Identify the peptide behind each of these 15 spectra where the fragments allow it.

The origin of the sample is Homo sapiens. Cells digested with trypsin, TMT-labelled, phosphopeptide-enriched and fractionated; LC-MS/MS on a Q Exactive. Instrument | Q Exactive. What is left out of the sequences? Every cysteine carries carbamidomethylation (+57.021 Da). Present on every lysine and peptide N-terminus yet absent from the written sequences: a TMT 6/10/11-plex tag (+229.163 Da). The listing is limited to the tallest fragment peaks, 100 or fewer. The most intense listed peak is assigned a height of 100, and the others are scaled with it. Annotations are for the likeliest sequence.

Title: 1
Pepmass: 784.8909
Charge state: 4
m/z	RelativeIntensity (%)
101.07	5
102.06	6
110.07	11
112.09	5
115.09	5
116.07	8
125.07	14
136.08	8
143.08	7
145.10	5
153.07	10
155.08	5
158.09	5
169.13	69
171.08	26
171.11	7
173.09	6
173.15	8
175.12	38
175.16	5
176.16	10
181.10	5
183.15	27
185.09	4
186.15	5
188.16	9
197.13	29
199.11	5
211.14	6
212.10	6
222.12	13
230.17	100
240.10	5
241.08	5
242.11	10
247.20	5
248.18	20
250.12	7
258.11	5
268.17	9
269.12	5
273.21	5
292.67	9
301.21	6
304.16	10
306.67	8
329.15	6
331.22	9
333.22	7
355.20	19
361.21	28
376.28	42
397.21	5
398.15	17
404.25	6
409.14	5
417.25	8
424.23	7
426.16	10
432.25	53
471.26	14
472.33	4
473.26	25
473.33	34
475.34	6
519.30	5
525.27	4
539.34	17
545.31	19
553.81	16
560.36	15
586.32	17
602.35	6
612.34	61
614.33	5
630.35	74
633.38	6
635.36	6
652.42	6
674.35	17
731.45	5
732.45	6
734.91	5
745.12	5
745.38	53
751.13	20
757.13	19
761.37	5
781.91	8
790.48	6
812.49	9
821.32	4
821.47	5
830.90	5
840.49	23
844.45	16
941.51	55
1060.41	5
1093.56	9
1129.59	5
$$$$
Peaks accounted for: no ion series assigned
Peptide: unassigned

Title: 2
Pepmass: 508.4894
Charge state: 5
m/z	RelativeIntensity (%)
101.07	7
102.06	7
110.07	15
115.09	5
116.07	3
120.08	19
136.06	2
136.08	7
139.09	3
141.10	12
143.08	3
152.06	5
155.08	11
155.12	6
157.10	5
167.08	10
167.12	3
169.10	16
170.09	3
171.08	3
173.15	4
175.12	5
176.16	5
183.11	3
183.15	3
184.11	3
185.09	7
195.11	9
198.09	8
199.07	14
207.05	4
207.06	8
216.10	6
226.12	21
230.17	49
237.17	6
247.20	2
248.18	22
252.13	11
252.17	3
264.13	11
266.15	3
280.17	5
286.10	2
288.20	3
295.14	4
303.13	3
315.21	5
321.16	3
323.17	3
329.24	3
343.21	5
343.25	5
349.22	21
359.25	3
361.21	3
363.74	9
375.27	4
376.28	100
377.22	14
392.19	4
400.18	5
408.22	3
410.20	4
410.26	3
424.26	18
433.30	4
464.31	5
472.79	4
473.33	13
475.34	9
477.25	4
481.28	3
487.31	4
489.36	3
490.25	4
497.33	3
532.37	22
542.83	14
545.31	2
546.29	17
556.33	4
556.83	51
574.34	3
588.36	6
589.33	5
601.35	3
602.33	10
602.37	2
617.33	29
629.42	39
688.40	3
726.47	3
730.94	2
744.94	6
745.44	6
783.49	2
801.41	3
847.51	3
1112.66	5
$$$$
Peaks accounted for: 102.06 [imm. E], 226.12 [internal PAG], 230.17 [intact tag], 252.13 [internal GPP], 266.15 [internal PPA], 315.21 [y4^2], 323.17 [internal PAGP], 359.25 [y1-NH3], 361.21 [b1], 363.74 [y5^2], 376.28 [y1], 424.26 [b3^2], 472.79 [b4^2], 475.34 [y2], 477.25 [internal PAGPPG], 490.25 [b2], 532.37 [y3], 556.83 [b6^2], 629.42 [y4], 688.40 [b9-H3PO4^2], 726.47 [y5], 744.94 [b10-H3PO4^2], 745.44 [b10-H3PO4^2 13C], 783.49 [y6], 847.51 [b3], 1112.66 [b6]
Peptide: MEKPPAPPS[Phospho]LPAGPPGVK picked at isotope +1 (prob. 99%)
Modifications: phosphorylation on S9

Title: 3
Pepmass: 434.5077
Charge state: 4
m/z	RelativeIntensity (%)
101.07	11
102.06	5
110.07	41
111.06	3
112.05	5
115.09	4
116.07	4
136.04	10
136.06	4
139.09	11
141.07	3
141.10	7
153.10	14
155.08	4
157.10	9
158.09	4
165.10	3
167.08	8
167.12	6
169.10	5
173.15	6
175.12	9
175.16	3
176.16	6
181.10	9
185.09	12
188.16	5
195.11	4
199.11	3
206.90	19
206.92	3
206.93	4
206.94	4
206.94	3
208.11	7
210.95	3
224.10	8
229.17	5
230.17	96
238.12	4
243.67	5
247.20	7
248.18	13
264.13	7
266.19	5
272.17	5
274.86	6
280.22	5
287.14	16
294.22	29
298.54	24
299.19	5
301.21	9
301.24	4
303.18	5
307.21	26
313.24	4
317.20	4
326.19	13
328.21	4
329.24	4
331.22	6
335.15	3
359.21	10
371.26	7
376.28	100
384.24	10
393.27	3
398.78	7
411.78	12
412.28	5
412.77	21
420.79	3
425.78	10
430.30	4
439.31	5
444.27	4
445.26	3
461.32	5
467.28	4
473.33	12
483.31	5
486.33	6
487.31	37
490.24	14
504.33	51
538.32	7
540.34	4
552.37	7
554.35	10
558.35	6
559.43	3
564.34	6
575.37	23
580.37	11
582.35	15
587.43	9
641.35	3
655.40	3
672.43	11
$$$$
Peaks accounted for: 101.07 [imm. Q], 230.17 [intact tag], 294.22 [b1^2], 376.28 [y1], 393.27 [b3^2], 483.31 [b5-H3PO4^2], 486.33 [y2-H2O], 487.31 [y2-NH3], 504.33 [y2], 558.35 [y3-NH3], 559.43 [a1], 575.37 [y3], 587.43 [b1], 655.40 [y4-NH3], 672.43 [y4]
Peptide: KPTT[Phospho]PPAQK (prob. 90%); KPT[Phospho]TPPAQK (prob. 10%)
The doubt is over which residue is modified.
Modifications: phosphorylation on T4

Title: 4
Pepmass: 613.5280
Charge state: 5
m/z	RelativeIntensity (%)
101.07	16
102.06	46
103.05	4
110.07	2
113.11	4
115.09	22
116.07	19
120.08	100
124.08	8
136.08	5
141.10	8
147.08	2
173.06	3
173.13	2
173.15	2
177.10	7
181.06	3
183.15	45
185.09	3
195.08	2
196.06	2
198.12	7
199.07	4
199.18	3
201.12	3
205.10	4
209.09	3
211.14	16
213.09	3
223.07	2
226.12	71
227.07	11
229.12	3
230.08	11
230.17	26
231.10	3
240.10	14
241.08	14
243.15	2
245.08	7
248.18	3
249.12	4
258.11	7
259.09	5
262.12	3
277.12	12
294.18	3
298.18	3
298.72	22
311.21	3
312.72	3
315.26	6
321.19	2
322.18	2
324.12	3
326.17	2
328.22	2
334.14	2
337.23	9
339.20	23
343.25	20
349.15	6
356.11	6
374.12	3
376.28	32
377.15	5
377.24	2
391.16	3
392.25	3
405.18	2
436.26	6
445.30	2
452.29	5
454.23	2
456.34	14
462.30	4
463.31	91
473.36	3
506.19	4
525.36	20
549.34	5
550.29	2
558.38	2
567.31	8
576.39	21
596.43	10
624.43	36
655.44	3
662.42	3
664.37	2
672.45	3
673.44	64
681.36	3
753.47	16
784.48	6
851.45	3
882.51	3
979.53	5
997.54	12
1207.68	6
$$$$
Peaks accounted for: 101.07 [imm. Q], 102.06 [imm. E], 120.08 [imm. F], 173.06 [internal DG], 173.13 [internal LS-CO], 177.10 [internal GF-CO], 183.15 [internal PL-CO], 185.09 [internal DP-CO], 198.12 [internal PQ-CO], 201.12 [internal LS], 205.10 [internal GF], 211.14 [internal PL], 213.09 [internal DP], 226.12 [internal PQ], 227.07 [internal ED-H2O], 229.12 [internal VE], 230.08 [internal DGG], 230.17 [intact tag], 231.10 [internal EE-CO], 240.10 [internal EQ-H2O], 241.08 [internal EE-H2O], 245.08 [internal ED], 249.12 [internal FE-CO], 258.11 [internal EQ], 259.09 [internal EE], 262.12 [internal GGF], 277.12 [internal FE], 298.18 [internal PLS], 315.26 [a1], 326.17 [internal DPL], 328.22 [y4-H2O^2], 334.14 [internal GFE], 337.23 [y4^2], 339.20 [internal LPQ], 343.25 [b1], 356.11 [internal EED-H2O], 374.12 [internal EED], 376.28 [y1], 377.15 [internal DGGF], 391.16 [internal GGFE], 392.25 [y5-H2O^2], 405.18 [internal FEQ], 436.26 [internal PLPQ], 445.30 [y2-H2O], 452.29 [internal LPQL], 456.34 [b2], 463.31 [y2], 525.36 [b3-H3PO4], 549.34 [internal PLPQL], 558.38 [y3-H2O], 567.31 [internal PQLLD], 576.39 [y3], 624.43 [b4-H3PO4], 655.44 [y4-H2O], 662.42 [internal PLPQLL], 673.44 [y4], 753.47 [b5-H3PO4], 784.48 [y5-NH3], 851.45 [b5], 882.51 [b6-H3PO4], 997.54 [b7-H3PO4], 1207.68 [b9-H3PO4]
Peptide: IIS[Phospho]VEEDPLPQLLDGGFEQPLSK picked at isotope +1 (prob. 99%)
Modifications: phosphorylation on S3

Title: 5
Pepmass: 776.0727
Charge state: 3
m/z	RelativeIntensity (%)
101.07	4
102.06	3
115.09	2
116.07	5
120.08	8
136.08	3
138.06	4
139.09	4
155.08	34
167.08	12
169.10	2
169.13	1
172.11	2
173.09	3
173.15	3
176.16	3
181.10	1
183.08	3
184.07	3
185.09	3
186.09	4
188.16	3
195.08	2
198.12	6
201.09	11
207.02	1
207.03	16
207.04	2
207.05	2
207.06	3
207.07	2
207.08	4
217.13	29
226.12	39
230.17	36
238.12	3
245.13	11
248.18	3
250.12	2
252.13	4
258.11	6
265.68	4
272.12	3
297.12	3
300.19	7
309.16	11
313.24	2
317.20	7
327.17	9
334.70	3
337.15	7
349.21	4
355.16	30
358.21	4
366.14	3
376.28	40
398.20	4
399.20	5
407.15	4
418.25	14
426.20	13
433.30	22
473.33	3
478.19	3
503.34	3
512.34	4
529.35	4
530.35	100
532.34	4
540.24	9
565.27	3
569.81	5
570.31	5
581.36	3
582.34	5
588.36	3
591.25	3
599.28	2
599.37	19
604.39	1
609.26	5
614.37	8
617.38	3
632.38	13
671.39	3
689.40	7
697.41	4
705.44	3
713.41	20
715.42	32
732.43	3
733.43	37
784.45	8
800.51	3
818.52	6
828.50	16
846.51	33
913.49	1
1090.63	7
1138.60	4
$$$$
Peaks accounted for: no ion series assigned
Peptide: no confident match

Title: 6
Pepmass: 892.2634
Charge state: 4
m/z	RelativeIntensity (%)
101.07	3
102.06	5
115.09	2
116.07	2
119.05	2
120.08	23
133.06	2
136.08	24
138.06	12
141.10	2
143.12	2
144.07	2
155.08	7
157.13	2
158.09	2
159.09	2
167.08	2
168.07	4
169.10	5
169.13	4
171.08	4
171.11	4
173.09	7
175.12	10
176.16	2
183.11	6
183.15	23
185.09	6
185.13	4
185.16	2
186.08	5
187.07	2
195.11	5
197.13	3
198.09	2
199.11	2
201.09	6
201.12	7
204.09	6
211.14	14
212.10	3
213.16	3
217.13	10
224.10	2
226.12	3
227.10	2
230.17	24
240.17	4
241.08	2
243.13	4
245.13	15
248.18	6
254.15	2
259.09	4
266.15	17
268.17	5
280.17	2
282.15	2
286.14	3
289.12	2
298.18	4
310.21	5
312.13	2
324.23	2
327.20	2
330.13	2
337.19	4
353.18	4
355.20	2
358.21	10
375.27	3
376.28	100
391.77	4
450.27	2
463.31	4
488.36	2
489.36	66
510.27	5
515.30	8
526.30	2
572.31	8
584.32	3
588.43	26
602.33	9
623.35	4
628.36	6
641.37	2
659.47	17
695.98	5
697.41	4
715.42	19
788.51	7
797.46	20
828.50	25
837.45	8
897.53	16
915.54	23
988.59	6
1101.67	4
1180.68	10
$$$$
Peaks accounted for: no ion series assigned
Peptide: unknown

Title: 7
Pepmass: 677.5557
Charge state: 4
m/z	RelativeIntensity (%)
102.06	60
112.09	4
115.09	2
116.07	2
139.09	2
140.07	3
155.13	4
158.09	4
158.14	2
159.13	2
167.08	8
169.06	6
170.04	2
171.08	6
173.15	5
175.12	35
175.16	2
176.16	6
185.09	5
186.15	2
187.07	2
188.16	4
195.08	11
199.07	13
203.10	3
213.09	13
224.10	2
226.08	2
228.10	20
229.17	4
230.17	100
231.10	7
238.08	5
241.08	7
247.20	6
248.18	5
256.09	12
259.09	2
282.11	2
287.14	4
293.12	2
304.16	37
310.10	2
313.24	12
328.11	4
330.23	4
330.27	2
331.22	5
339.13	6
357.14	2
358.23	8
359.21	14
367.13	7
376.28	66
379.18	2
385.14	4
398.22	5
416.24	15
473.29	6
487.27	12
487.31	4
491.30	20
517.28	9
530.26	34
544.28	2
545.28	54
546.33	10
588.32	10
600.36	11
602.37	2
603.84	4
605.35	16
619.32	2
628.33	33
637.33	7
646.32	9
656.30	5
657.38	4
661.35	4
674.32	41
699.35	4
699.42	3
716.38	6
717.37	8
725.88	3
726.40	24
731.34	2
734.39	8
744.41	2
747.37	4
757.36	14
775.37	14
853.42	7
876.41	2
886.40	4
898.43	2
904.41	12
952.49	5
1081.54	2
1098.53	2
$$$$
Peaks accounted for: 102.06 [imm. E], 230.17 [intact tag], 331.22 [a1], 359.21 [b1], 376.28 [y1], 398.22 [b2-H2O], 416.24 [b2], 473.29 [y2-H2O], 491.30 [y2], 517.28 [a3], 545.28 [b3], 546.33 [y5^2], 588.32 [y3-NH3], 603.84 [y6^2], 605.35 [y3], 646.32 [a4], 656.30 [b4-H2O], 661.35 [y7^2], 674.32 [b4], 716.38 [y4-H2O], 717.37 [y4-NH3], 725.88 [y8^2], 734.39 [y4], 747.37 [a5], 757.36 [b5-H2O], 775.37 [b5], 853.42 [y11-H3PO4^2], 876.41 [a6], 886.40 [b6-H2O], 904.41 [b6]
Peptide: EGEETEGS[Phospho]EEDDKENDK (prob. 99%)
Modifications: phosphorylation on S8

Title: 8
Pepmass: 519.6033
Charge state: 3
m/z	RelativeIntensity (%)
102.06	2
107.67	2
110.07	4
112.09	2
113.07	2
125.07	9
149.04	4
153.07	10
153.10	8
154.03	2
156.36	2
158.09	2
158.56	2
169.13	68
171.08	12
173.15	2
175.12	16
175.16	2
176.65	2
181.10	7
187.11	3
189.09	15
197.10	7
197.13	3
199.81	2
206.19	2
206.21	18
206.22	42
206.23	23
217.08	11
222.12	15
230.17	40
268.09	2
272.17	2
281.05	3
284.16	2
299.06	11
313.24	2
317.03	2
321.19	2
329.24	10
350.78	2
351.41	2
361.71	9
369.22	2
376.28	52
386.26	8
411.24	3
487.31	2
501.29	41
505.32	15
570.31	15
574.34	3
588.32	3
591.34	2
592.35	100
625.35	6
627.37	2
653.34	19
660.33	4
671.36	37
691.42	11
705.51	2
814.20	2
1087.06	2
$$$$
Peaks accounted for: 102.06 [imm. E], 169.13 [internal PV-CO], 187.11 [internal VS], 189.09 [internal SE-CO], 197.13 [internal PV], 217.08 [internal SE], 230.17 [intact tag], 284.16 [internal PVS], 329.24 [b1], 376.28 [y1], 386.26 [b2], 487.31 [y2-H2O], 501.29 [b3], 505.32 [y2], 570.31 [b4-H2O], 574.34 [y3-H2O], 588.32 [b4], 592.35 [y3], 671.36 [b5-H3PO4], 691.42 [y4]
Peptide: VGDST[Phospho]PVSEK (prob. 90%); VGDS[Phospho]TPVSEK (prob. 5%)
The doubt is over which residue is modified.
Modifications: phosphorylation on T5

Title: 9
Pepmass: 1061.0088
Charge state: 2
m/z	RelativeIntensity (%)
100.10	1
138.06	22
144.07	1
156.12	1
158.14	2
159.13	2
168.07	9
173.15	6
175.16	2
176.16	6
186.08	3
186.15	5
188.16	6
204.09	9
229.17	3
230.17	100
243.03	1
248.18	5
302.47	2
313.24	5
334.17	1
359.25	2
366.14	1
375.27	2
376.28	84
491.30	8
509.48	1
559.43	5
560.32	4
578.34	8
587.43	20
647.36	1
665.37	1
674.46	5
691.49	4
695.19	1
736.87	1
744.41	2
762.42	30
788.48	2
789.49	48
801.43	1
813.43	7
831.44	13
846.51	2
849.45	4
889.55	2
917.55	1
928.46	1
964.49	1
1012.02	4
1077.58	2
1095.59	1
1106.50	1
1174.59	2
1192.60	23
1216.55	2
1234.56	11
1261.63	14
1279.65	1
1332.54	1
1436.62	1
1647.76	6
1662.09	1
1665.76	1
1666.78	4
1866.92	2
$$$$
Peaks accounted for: 230.17 [intact tag], 359.25 [y1-NH3], 376.28 [y1], 491.30 [y2], 559.43 [a1], 560.32 [y3-H2O], 578.34 [y3], 587.43 [b1], 647.36 [y4-H2O], 665.37 [y4], 674.46 [b2], 744.41 [y5-H2O], 762.42 [y5], 789.49 [b3], 831.44 [y6-H3PO4], 846.51 [b4], 889.55 [a5], 917.55 [b5], 1012.02 [p-H3PO4^2], 1077.58 [b6], 1106.50 [y8-H3PO4], 1174.59 [b7-H2O], 1192.60 [b7], 1234.56 [y10-H3PO4], 1261.63 [b8-H3PO4], 1332.54 [y10], 1436.62 [y12-H3PO4], 1647.76 [b12-H3PO4]
Peptide: KSDGACDS[Phospho]PSSDK (prob. 99%)
Modifications: phosphorylation on S8

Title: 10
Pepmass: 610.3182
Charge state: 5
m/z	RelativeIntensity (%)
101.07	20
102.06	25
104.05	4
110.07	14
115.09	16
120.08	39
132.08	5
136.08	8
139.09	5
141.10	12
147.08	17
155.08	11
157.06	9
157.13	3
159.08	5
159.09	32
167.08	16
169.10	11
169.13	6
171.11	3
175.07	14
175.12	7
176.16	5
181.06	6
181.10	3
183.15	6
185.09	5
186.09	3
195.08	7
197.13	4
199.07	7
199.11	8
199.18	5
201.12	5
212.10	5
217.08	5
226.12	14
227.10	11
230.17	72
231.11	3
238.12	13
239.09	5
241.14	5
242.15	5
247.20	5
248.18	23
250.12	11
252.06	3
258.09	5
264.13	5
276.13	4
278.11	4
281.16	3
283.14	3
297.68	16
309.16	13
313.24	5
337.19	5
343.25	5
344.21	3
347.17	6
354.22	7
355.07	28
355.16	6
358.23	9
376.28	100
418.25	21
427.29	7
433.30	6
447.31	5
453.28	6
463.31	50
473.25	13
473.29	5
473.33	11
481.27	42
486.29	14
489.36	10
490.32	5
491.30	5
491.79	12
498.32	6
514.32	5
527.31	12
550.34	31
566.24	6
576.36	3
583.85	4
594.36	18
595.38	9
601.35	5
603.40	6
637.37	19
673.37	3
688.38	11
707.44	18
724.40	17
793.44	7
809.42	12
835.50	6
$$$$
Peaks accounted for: no ion series assigned
Peptide: no peptide assigned

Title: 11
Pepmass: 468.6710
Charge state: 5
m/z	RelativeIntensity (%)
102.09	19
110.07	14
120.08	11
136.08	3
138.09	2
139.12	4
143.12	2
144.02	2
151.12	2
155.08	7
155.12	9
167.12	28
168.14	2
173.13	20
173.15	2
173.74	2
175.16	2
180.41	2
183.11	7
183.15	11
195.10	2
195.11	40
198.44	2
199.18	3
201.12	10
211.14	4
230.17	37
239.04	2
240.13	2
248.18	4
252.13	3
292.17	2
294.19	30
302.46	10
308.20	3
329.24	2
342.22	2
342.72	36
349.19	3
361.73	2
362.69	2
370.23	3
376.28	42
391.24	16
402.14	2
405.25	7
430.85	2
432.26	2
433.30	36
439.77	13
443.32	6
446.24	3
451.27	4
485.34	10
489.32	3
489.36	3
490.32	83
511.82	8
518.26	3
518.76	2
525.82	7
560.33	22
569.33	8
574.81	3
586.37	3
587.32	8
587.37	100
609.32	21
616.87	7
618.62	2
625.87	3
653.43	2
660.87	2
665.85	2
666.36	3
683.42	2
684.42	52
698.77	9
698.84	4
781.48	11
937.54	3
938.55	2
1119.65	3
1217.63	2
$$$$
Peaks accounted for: 155.08 [internal PG], 167.12 [internal PP-CO], 173.13 [internal LS-CO], 183.11 [internal LS-H2O], 183.15 [internal LP-CO], 195.11 [internal PP], 201.12 [internal LS], 211.14 [internal LP], 230.17 [intact tag], 239.04 [internal AS[Phospho]], 252.13 [internal PPG], 292.17 [internal PPP], 294.19 [y4^2], 308.20 [internal LPP], 329.24 [b1], 342.72 [y5^2], 349.19 [internal PPPG], 361.73 [b5-H3PO4^2], 376.28 [y1], 391.24 [y6^2], 405.25 [internal LPPP], 433.30 [y2], 439.77 [y7^2], 446.24 [internal PPPPG], 485.34 [b2], 490.32 [y3], 518.26 [b8^2], 518.76 [b8^2 13C], 525.82 [b9-H3PO4^2], 569.33 [b10-H3PO4^2], 574.81 [b9^2], 587.37 [y4], 609.32 [b10-H2O^2], 625.87 [b11-H3PO4^2], 653.43 [b4], 665.85 [b11-H2O^2], 666.36 [b11-H2O^2 13C], 684.42 [y5], 781.48 [y6], 937.54 [b8-H3PO4], 938.55 [b8-H3PO4 13C], 1217.63 [b10-H2O]
Peptide: VRPAS[Phospho]TGGLSLLPPPPGGK (prob. 90%); VRPAST[Phospho]GGLSLLPPPPGGK (prob. 10%)
The doubt is over which residue is modified.
Modifications: phosphorylation on S5

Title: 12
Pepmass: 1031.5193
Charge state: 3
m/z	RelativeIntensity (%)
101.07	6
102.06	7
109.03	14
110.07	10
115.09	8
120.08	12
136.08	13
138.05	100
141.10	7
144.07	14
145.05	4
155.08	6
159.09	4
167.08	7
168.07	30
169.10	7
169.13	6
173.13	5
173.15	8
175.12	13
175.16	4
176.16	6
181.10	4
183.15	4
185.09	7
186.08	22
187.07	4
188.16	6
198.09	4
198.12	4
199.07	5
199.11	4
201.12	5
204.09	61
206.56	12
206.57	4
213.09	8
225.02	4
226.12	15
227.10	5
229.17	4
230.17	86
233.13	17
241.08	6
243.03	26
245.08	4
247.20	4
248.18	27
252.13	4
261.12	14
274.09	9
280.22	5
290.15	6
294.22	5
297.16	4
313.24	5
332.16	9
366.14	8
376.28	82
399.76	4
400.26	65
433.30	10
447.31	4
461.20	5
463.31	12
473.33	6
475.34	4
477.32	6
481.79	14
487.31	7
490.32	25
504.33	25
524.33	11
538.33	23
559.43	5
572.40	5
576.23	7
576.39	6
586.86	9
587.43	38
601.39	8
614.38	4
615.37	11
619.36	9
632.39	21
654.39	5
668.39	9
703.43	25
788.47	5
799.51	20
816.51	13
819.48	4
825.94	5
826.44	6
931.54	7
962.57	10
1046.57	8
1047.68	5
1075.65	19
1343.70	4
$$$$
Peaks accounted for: 101.07 [imm. Q], 102.06 [imm. E], 136.08 [imm. Y], 230.17 [intact tag], 294.22 [b1^2], 332.16 [internal PYA], 376.28 [y1], 400.26 [b3^2], 461.20 [internal PYAE], 481.79 [b4^2], 487.31 [y2-NH3], 504.33 [y2], 538.33 [b5^2], 559.43 [a1], 576.23 [internal PYAED], 586.86 [b6^2], 587.43 [b1], 614.38 [y3-H2O], 615.37 [y3-NH3], 632.39 [y3], 668.39 [b7^2], 703.43 [y4], 799.51 [b3], 816.51 [y5], 825.94 [b10^2], 826.44 [b10^2 13C], 931.54 [y6], 962.57 [b4], 1046.57 [y7], 1075.65 [b5], 1343.70 [y10-H3PO4]
Peptide: KPDYLPYAEDES[Phospho]VDDLAQQK picked at isotope +1 (prob. 98%)
Modifications: phosphorylation on S12

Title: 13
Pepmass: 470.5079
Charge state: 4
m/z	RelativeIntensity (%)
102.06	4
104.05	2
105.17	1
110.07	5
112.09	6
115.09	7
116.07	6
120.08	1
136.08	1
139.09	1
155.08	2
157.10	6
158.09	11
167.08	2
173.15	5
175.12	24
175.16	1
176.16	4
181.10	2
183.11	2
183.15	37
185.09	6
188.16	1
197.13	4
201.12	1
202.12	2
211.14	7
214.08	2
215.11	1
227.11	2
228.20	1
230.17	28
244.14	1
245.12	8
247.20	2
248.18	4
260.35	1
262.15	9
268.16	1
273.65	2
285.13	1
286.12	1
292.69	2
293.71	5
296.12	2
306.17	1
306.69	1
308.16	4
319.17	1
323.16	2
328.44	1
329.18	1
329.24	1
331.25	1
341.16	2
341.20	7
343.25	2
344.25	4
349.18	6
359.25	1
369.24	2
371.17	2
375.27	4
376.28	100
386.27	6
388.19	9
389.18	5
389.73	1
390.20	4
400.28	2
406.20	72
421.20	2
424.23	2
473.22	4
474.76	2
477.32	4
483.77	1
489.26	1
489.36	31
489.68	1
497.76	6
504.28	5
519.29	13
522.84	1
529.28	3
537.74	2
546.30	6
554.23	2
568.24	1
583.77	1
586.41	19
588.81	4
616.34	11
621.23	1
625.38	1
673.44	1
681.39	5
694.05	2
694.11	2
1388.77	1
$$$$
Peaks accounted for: no ion series assigned
Peptide: unidentified

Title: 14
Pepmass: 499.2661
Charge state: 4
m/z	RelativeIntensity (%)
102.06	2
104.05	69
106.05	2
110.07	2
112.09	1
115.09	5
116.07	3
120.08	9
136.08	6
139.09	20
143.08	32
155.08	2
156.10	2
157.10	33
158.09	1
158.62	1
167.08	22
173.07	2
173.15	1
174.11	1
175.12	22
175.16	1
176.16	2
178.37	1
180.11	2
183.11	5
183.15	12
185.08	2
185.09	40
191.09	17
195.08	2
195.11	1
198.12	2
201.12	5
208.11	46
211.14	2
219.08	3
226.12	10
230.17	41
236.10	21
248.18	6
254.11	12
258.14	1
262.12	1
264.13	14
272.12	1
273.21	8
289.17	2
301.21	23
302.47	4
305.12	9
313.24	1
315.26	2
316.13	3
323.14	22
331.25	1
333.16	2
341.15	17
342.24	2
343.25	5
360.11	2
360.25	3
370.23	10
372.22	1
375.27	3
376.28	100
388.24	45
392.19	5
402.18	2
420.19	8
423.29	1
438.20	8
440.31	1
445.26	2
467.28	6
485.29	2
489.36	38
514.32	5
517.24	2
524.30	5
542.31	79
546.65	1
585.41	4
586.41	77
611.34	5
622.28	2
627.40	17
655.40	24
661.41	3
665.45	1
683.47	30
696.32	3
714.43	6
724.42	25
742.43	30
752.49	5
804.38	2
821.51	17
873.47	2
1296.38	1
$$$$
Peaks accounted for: 104.05 [imm. M], 155.08 [internal PG], 157.10 [internal SP-CO], 167.08 [internal SP-H2O], 183.11 [internal LS-H2O], 183.15 [internal PI-CO], 185.09 [internal SP], 191.09 [internal SM-CO], 195.11 [internal PP], 201.12 [internal LS], 211.14 [internal PI], 219.08 [internal SM], 230.17 [intact tag], 254.11 [internal PSS-H2O], 258.14 [internal GLS], 272.12 [internal PSS], 273.21 [a1], 301.21 [b1], 316.13 [internal SMP], 342.24 [y4^2], 360.25 [a2], 370.23 [b2-H2O], 376.28 [y1], 388.24 [b2], 467.28 [b3-H2O], 485.29 [b3], 489.36 [y2], 514.32 [a4], 524.30 [b4-H2O], 542.31 [b4], 586.41 [y3], 627.40 [a5], 655.40 [b5], 665.45 [y4-H2O], 683.47 [y4], 714.43 [a6], 724.42 [b6-H2O], 742.43 [b6], 752.49 [y5-H3PO4], 873.47 [b7]
Peptide: ASPGLSMPSSS[Phospho]PPIK (prob. 75%); ASPGLSMPS[Phospho]SSPPIK (prob. 15%); ASPGLSMPSS[Phospho]SPPIK (prob. 10%)
The doubt is over which residue is modified.

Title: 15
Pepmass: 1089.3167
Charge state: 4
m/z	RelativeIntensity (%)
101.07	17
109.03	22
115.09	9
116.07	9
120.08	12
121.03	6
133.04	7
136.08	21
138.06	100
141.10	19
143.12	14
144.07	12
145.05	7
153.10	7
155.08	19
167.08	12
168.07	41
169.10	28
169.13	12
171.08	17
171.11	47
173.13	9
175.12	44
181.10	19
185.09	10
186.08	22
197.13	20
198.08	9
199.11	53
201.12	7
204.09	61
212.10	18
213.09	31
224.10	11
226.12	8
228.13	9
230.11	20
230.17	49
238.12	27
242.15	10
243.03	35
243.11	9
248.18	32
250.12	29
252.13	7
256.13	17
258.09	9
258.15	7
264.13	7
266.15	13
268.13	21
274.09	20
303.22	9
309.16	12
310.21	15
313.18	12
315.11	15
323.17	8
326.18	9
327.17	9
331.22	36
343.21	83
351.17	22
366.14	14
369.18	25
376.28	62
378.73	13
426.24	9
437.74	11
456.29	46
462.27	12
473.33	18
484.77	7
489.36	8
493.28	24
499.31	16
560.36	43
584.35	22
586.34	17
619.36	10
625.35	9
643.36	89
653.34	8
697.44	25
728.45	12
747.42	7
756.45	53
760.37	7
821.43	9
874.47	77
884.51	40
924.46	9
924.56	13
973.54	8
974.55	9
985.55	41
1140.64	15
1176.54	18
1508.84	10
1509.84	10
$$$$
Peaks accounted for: no ion series assigned
Peptide: no reliable match